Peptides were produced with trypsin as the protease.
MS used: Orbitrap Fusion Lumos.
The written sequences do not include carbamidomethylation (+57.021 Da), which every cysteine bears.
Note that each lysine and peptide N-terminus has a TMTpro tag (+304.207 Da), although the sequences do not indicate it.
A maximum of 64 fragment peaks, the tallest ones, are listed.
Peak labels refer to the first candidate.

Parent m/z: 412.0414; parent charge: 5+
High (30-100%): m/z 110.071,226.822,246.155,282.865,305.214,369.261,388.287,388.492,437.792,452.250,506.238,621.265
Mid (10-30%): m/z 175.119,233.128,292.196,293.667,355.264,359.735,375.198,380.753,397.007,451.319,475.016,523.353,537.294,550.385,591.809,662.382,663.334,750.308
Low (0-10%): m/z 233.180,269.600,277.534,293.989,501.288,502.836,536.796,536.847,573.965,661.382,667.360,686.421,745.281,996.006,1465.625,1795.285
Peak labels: 369.261 [b1(2+)], 305.214 [intact tag], 621.265 [y5], 246.155 [y2], 110.071 [imm H], 506.238 [y4], 437.792 [b2(2+)], 591.809 [y7(2+)], 175.119 [y1], 750.308 [y6], 292.196 [b2(3+)], 375.198 [y3]
Match: KHKEDMEAR (prob. 99%)
Modifications: only the fixed ones; Elemental formula: C70[13C]21H153N19[15N]6O25S; Calculated monoisotopic mass: 2055.1717 Da; Backbone bonds with an ion: 8 of 8; Neutral mass: 2055.171 Da; Residues the ladder does not order: none